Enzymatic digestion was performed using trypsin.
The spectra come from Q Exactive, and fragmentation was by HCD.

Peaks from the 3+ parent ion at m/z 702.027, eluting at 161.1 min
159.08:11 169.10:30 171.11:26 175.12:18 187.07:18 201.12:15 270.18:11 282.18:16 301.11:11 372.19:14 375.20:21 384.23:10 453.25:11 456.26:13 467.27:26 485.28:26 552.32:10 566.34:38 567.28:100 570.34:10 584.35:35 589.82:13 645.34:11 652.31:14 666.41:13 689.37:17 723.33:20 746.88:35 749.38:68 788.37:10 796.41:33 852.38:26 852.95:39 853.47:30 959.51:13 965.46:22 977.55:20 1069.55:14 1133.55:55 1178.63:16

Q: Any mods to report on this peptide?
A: No.

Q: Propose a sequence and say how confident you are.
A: GEGGVLVDAQGGSPVDHLLQR
Assignment confidence: 90%
Alternative assignments: nothing close

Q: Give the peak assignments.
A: y16^2+ at 852.95 | y14^2+ at 746.88 | y15^2+ at 796.41 | y8 at 977.55 | b2 at 187.07 | y1 at 175.12 | y13^2+ at 689.37 | y11 at 1178.63 | y19^2+ at 959.51 | y11^2+ at 589.82 | y5 at 666.41 | GVL internal at 270.18 | b4 at 301.11 | a2 at 159.08 | y12-17^2+ at 645.34 | b17^2+ at 788.37

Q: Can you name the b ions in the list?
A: b2, b4 and b17.

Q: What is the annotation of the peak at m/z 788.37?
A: The ion at m/z 788.37 is b17^2+, corresponding to the first 17 residues (GEGGVLVDAQGGSPVDH), charge 2+.